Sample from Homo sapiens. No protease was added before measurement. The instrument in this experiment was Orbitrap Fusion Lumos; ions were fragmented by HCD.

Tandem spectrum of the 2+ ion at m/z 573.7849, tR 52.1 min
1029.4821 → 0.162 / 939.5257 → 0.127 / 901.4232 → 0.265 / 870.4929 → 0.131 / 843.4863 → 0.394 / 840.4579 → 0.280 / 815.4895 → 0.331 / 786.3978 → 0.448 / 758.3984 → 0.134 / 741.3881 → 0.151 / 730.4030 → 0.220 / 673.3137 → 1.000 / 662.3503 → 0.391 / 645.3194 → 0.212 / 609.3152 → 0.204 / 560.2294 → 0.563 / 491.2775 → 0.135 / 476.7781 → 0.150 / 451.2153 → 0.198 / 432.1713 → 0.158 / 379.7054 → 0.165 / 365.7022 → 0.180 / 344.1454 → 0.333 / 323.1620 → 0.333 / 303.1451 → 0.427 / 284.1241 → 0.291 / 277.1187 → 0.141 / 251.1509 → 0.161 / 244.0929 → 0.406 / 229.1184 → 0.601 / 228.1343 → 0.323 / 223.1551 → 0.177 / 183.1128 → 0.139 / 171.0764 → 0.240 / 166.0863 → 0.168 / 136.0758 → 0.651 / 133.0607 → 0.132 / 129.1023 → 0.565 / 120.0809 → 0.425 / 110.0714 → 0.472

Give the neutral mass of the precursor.
Evaluating 2 × (m/z − 1.00728) gives 1145.555 Da.

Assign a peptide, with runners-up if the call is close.
FM[+15.9949]HQIIDQV (99%)

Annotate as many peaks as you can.
110.07,imm H
120.08,imm F
228.13,y2-H2O
229.12,y2-NH3
344.15,y3-NH3
432.17,b3
451.22,b7++
560.23,b4
609.32,b5-CH4SO
645.32,a5
673.31,b5
758.40,a6
786.40,b6
901.42,b7
1029.48,b8

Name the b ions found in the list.
b3, b4, b5, b6, b7 and b8.

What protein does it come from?
Calmin (CLMN, Q96JQ2), residues 379 to 387.

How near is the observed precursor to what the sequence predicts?
Error in ppm: +1.1 (calculated m/z 573.7842).